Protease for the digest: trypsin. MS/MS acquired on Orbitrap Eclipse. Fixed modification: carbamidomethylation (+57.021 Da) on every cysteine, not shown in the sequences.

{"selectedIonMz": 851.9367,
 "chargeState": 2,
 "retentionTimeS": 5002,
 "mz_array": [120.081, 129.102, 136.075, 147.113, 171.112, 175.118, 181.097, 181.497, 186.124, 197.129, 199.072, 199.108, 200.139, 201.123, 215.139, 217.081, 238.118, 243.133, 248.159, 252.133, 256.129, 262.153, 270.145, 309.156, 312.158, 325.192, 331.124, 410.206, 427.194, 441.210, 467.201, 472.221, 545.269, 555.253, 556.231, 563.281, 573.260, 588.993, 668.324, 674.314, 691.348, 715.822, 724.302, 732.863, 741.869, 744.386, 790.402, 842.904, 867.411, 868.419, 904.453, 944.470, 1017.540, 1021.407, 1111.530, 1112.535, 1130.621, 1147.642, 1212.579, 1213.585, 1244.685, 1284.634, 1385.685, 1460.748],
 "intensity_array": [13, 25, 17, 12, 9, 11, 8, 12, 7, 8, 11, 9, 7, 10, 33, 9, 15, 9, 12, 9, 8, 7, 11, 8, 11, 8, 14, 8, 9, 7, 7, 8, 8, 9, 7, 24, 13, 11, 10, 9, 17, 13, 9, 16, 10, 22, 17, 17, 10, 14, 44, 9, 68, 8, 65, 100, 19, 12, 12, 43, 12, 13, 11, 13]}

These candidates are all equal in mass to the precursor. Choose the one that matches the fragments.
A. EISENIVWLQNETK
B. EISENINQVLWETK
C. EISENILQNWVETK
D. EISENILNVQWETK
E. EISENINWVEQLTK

The answer is EISENILNVQWETK, option D.

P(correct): 99%
Explained peaks:
y(1)-H2O 129.102
y(1) 147.113
a(2) 215.139
b(2) 243.133
y(2) 248.159
b(3)-H2O 312.158
internal SEN 331.124
y(4)-H2O 545.269
b(5)-NH3 556.231
y(4) 563.281
b(5) 573.260
b(6)-H2O 668.324
y(5)-NH3 674.314
y(5) 691.348
y(6) 790.402
y(7) 904.453
y(8) 1017.540
y(9) 1130.621
y(10) 1244.685
y(12) 1460.748